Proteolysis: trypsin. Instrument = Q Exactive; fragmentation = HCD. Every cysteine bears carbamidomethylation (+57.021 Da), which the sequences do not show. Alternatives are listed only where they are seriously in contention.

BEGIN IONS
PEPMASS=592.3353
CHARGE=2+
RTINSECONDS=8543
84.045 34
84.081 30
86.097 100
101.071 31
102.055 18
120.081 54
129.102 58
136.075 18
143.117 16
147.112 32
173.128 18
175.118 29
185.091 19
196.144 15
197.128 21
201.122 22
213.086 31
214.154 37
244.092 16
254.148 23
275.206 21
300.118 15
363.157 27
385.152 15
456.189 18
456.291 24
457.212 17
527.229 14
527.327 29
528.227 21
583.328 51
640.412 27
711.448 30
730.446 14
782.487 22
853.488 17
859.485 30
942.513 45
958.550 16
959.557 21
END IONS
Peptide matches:
- QICAALAPALR	99%
Chemical formula: C51H90N16O14S
Theoretical neutral mass: 1182.6543 Da
Mass error: +1.5 ppm
Matched intensity: 46%
Backbone bonds with an ion: 7 of 10
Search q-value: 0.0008
Fragment ions: 175.12 is y1 +R, 456.29 is y4 +PAL, 527.33 is y5 +A, 640.41 is y6 +L, 711.45 is y7 +A, 782.49 is y8 +A, 942.51 is y9 +C, 385.15 is b3-NH3, 456.19 is b4-NH3, 527.23 is b5-NH3, 101.07 is a1, 214.15 is a2, 583.33 is precursor-H2O++, 84.05 is Q-NH3 immonium, 86.10 is L/I immonium